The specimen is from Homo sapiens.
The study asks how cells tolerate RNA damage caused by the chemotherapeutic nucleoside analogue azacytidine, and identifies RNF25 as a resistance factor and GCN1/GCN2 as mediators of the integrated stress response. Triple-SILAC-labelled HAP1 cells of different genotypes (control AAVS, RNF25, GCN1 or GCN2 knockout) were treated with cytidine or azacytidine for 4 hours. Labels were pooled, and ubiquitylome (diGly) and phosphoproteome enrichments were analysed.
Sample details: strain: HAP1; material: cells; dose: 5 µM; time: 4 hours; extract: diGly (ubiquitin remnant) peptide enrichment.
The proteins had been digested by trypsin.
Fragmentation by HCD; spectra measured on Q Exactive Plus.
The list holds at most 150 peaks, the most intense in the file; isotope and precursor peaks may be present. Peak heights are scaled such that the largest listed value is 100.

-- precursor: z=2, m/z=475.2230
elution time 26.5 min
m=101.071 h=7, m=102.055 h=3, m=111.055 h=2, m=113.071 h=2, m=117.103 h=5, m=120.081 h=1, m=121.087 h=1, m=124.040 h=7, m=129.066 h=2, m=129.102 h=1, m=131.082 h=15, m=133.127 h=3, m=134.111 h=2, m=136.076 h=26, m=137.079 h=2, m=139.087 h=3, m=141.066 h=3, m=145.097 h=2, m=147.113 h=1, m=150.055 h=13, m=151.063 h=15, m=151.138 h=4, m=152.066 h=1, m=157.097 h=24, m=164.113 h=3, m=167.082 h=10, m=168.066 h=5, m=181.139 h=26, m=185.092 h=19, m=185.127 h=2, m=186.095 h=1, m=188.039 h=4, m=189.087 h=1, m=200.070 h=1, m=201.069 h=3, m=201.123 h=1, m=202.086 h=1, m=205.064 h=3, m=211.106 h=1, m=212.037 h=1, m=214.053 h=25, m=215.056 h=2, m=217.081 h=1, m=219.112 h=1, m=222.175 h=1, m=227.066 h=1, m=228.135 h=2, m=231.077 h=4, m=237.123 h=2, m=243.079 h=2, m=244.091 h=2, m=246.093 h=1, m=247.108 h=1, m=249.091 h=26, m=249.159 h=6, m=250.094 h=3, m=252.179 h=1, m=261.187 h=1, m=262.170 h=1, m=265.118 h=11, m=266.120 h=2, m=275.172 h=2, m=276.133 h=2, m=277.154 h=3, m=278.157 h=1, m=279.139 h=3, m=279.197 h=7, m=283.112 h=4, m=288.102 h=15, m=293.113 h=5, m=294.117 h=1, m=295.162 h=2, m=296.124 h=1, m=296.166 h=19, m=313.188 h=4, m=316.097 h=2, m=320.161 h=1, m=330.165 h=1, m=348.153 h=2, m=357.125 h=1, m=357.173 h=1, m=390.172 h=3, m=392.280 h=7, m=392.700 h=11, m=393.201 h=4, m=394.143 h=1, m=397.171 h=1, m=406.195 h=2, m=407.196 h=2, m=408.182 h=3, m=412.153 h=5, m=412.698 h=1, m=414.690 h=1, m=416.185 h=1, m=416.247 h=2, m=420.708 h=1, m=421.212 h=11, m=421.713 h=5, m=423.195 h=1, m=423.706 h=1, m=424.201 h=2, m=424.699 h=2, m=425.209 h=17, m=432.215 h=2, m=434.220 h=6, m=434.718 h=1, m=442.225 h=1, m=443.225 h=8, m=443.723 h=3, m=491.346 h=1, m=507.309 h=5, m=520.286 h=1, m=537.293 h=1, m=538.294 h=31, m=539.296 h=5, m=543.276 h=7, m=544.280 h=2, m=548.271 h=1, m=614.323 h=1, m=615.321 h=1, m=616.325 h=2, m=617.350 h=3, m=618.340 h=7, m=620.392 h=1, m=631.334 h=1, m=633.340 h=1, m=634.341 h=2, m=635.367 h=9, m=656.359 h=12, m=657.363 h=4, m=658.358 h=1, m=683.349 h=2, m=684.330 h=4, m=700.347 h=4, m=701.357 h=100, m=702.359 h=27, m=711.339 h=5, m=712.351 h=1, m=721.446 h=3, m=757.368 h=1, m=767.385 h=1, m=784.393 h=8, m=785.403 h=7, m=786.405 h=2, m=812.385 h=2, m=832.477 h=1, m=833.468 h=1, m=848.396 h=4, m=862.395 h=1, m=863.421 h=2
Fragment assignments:
  102.055 imm. E
  136.076 imm. Y
  137.079 imm. Y 13C
  164.113 y1-NH3
  181.139 y1
  185.092 b2-CH4SO
  186.095 b2-CH4SO 13C
  231.077 b2-H2O
  249.091 b2
  249.159 internal YL-CO
  250.094 b2 13C
  277.154 internal YL
  278.157 y2-H2O
  279.139 y2-NH3
  296.166 y2
  348.153 b3-CH4SO
  394.143 b3-H2O
  406.195 internal YLE
  407.196 y3-H2O
  408.182 y3-NH3
  412.153 b3
  416.185 y6-NH3²⁺
  425.209 y3
  443.225 p-CH4SO²⁺
  443.723 p-CH4SO²⁺ 13C
  520.286 y4-H2O
  538.294 y4
  539.296 y4 13C
  683.349 y5-H2O
  684.330 y5-NH3
  701.357 y5
  702.359 y5 13C
  784.393 y6-CH4SO
  785.403 y6-CH4SO 13C
  786.405 y6-CH4SO 13C2
  848.396 y6
Peptide call: TM(ox)YLEDR(+6)
Posterior probability: 99%
PTMs: oxidation on M2 and a heavy SILAC label on R7; Monoisotopic mass: 948.4318 Da; Precursor mass error: -0.4 ppm; Share of listed intensity explained: 48%; Bond coverage: 6 of 6